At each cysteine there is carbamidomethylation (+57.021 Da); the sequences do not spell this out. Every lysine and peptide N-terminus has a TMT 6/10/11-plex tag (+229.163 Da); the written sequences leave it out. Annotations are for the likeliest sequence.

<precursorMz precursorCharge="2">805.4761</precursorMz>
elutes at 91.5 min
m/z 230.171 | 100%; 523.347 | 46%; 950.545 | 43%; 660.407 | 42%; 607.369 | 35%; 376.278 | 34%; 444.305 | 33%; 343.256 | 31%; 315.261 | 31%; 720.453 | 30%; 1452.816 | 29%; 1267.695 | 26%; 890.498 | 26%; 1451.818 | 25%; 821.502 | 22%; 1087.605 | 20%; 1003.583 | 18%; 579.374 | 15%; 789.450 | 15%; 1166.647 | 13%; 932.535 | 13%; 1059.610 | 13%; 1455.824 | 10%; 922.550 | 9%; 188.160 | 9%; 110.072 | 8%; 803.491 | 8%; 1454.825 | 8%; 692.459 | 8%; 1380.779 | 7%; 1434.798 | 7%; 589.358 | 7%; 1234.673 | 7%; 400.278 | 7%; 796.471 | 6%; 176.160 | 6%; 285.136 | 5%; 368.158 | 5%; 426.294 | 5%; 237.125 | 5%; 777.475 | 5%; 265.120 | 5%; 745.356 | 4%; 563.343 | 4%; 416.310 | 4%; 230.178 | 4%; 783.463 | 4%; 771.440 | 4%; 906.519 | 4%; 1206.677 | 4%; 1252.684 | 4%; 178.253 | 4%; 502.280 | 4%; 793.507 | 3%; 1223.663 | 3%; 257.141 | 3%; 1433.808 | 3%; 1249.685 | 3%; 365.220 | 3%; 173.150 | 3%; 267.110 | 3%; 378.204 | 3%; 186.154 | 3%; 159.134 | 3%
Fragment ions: 376.278 -> y1 +K | 523.347 -> y2 +F | 660.407 -> y3 +H | 789.450 -> y4 +E | 890.498 -> y5 +T | 1003.583 -> y6 +L | 1166.647 -> y7 +Y | 1267.695 -> y8 +T | 343.256 -> b1 +I | 444.305 -> b2 +T | 607.369 -> b3 +Y | 720.453 -> b4 +L | 821.502 -> b5 +T | 950.545 -> b6 +E | 1087.605 -> b7 +H | 1234.673 -> b8 +F | 771.440 -> y4-H2O | 1249.685 -> y8-H2O | 426.294 -> b2-H2O | 589.358 -> b3-H2O | 803.491 -> b5-H2O | 932.535 -> b6-H2O | 315.261 -> a1 | 416.310 -> a2 | 579.374 -> a3 | 692.459 -> a4 | 793.507 -> a5 | 922.550 -> a6 | 1059.610 -> a7 | 1206.677 -> a8 | 796.471 -> precursor-H2O^2 | 237.125 -> int(TY-CO) | 257.141 -> int(HF-CO) | 265.120 -> int(TY) | 267.110 -> int(EH) | 285.136 -> int(HF) | 368.158 -> int(TEH) | 378.204 -> int(TYL) | 110.072 -> imm H | 230.171 -> cleaved tag
Top candidate: ITYLTEHFK [0.99]
PTMs: only the fixed ones
Formula: C71[13C]8H122N14[15N]2O19
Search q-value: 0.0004
Source protein: Small ribosomal subunit protein uS15 (rpsO, Q24UJ1)
Location: 35-43
Residues the ladder does not order: none

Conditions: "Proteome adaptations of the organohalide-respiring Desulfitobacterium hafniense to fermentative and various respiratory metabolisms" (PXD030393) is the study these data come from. Source species: Desulfitobacterium hafniense DCB-2. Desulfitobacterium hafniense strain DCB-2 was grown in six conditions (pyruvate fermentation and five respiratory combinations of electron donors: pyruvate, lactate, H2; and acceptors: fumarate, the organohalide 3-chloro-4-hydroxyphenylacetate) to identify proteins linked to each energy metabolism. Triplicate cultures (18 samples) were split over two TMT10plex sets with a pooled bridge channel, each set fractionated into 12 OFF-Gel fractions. Sample details: strain: DCB-2; material: cells; extract: OFF-Gel peptide fraction; fraction: 09. The peptides come from proteins digested with trypsin. Measured on Orbitrap Fusion Lumos (HCD).